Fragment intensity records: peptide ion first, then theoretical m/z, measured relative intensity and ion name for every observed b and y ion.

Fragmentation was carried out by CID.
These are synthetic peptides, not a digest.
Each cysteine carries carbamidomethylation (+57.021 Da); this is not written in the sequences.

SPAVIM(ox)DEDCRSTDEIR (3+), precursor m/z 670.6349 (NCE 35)
<pre>
974.414	80 (b9)
913.406	350 (y15²⁺)
877.888	350 (y14²⁺)
861.851	80 (b15²⁺)
859.387	10 (b8)
828.354	999 (y13²⁺)
797.330	50 (b14²⁺)
771.812	330 (y12²⁺)
739.816	60 (b13²⁺)
730.344	40 (b7)
720.352	20 (y6)
698.294	110 (y11²⁺)
640.780	110 (y10²⁺)
633.320	20 (y5)
615.317	20 (b6)
576.259	30 (y9²⁺)
518.746	360 (y8²⁺)
468.282	40 (b5)
417.246	40 (y3)
355.198	80 (b4)
288.203	60 (y2)
256.129	90 (b3)
</pre>

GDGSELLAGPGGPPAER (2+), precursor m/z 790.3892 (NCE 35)
<pre>
1405.659	50 (b16)
1276.617	20 (b15)
1134.627	60 (y12)
1108.527	10 (b13)
1021.543	200 (y11)
1011.474	120 (b12)
954.453	50 (b11)
908.458	529 (y10)
837.421	999 (y9)
800.378	50 (b9)
780.400	450 (y8)
743.357	370 (b8)
704.365	40 (y15²⁺)
683.347	20 (y7)
672.320	140 (b7)
626.326	110 (y6)
569.304	220 (y5)
559.236	50 (b6)
472.251	30 (y4)
446.152	10 (b5)
304.162	10 (y2)
</pre>

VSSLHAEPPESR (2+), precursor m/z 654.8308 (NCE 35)
<pre>
1047.510	130 (b10)
922.438	200 (y8)
821.415	20 (b8)
785.379	440 (y7)
724.362	579 (b7)
714.342	260 (y6)
605.297	80 (y11²⁺)
595.320	170 (b6)
585.299	999 (y5)
567.775	50 (b11²⁺)
561.781	100 (y10²⁺)
524.283	190 (b5)
518.265	60 (y9²⁺)
488.246	30 (y4)
461.723	300 (y8²⁺)
411.211	40 (b8²⁺)
387.224	10 (b4)
262.151	130 (y2)
</pre>

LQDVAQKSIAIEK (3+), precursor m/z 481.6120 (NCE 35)
<pre>
788.488	20 (y7)
665.372	480 (y12²⁺)
660.393	90 (y6)
655.341	20 (b6)
648.862	20 (b12²⁺)
601.343	999 (y11²⁺)
573.361	30 (y5)
543.830	110 (y10²⁺)
527.282	20 (b5)
494.295	80 (y9²⁺)
460.277	130 (y4)
458.777	30 (y8²⁺)
456.245	30 (b4)
435.738	10 (b8²⁺)
394.747	30 (y7²⁺)
389.239	20 (y3)
357.177	40 (b3)
276.155	10 (y2)
242.150	150 (b2)
147.113	10 (y1)
</pre>

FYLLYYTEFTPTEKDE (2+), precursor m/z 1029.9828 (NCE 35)
<pre>
1796.878	10 (b14)
1748.827	30 (y14)
1668.783	50 (b13)
1635.742	90 (y13)
1539.741	20 (b12)
1522.658	290 (y12)
1359.595	390 (y11)
1341.640	370 (b10)
1240.593	150 (b9)
1196.532	340 (y10)
1095.484	230 (y9)
1093.524	110 (b8)
966.441	220 (y8)
964.482	70 (b7)
956.456	180 (b15²⁺)
874.917	70 (y14²⁺)
863.434	120 (b6)
819.373	450 (y7)
818.375	60 (y13²⁺)
718.325	999 (y6)
700.370	230 (b5)
621.273	30 (y5)
537.307	80 (b4)
520.225	40 (y4)
424.223	140 (b3)
391.182	90 (y3)
311.139	50 (b2)
</pre>

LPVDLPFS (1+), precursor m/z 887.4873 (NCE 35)
<pre>
782.445	230 (b7)
774.403	100 (y7)
677.350	90 (y6)
635.376	60 (b6)
578.282	60 (y5)
538.324	999 (b5)
463.255	120 (y4)
425.239	579 (b4)
350.171	150 (y3)
310.213	30 (b3)
</pre>

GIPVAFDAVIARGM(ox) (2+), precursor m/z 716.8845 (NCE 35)
<pre>
1262.656	20 (y12)
1066.535	80 (y10)
995.498	130 (y9)
983.556	150 (b10)
870.472	120 (b9)
848.429	100 (y8)
771.404	30 (b8)
733.403	60 (y7)
700.366	60 (b7)
688.374	20 (y13²⁺)
662.365	60 (y6)
634.362	10 (b13²⁺)
631.832	999 (y12²⁺)
585.340	70 (b6)
563.297	150 (y5)
450.213	210 (y4)
438.271	40 (b5)
367.234	10 (b4)
268.166	10 (b3)
</pre>

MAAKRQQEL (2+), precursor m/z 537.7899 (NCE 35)
<pre>
943.532	90 (y8)
872.495	220 (y7)
814.435	110 (b7)
801.458	170 (y6)
686.377	100 (b6)
673.363	340 (y5)
558.318	100 (b5)
517.262	20 (y4)
472.270	999 (y8²⁺)
436.751	729 (y7²⁺)
407.721	130 (b7²⁺)
401.233	120 (y6²⁺)
389.203	30 (y3)
343.692	20 (b6²⁺)
274.122	150 (b3)
203.085	150 (b2)
</pre>

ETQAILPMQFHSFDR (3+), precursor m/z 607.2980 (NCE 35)
<pre>
795.398	50 (y13²⁺)
731.369	90 (y12²⁺)
695.850	270 (y11²⁺)
656.361	10 (b6)
639.308	999 (y10²⁺)
582.766	450 (y9²⁺)
543.277	40 (b5)
534.240	20 (y8²⁺)
524.246	20 (y4)
430.193	10 (b4)
</pre>

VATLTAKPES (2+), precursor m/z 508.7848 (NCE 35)
<pre>
917.494	30 (y9)
911.520	230 (b9)
846.457	470 (y8)
782.477	80 (b8)
745.409	240 (y7)
685.424	270 (b7)
632.325	999 (y6)
557.329	240 (b6)
531.277	519 (y5)
486.292	250 (b5)
460.240	280 (y4)
459.251	50 (y9²⁺)
456.263	609 (b9²⁺)
423.732	240 (y8²⁺)
391.742	50 (b8²⁺)
385.245	250 (b4)
373.208	20 (y7²⁺)
343.216	10 (b7²⁺)
332.145	320 (y3)
272.160	150 (b3)
235.092	40 (y2)
171.113	80 (b2)
</pre>